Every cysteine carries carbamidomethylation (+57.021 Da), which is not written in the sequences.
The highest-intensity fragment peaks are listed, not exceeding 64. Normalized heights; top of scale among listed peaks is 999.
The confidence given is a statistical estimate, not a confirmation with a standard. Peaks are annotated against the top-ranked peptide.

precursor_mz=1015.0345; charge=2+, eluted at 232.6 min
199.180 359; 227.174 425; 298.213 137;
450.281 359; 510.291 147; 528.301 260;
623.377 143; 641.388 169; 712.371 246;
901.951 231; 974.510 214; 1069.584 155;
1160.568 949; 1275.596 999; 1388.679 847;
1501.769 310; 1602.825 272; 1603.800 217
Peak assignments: y10+ (1275.60), y9+ (1160.57), y11+ (1388.68), b2+ (227.17), a2+ (199.18), y3+ (450.28), y12+ (1501.77), y13+ (1602.83), b5+ (528.30), y5+ (712.37), y15++ (901.95), y7+ (974.51), b6+ (641.39), b5-H2O+ (510.29), b6-H2O+ (623.38), b3+ (298.21)
Proposed sequence: LLAETLLDGEYVFDRFK
Confidence in the match: 99%
Modified residues: none
Elemental formula: C95H145N21O28
Mass error: -1.2 ppm
Intensity explained: 94%
Cleavages seen: 10 of 16
From protein: Probable cytosol aminopeptidase (pepA, Q88P73)
Protein's organism: Pseudomonas putida
Observed mass: 2028.054 Da
Order not fixed by the main ion series: G9-E10, Y11-V12, F13-D14, R15-K17

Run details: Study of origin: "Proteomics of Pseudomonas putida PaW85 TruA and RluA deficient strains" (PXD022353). This sample is of Pseudomonas putida KT2440 origin. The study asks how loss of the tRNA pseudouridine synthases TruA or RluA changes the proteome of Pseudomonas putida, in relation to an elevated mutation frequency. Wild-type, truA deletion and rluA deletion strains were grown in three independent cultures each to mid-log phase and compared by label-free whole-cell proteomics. Enzyme: trypsin. Instrument for these spectra: LTQ Orbitrap XL.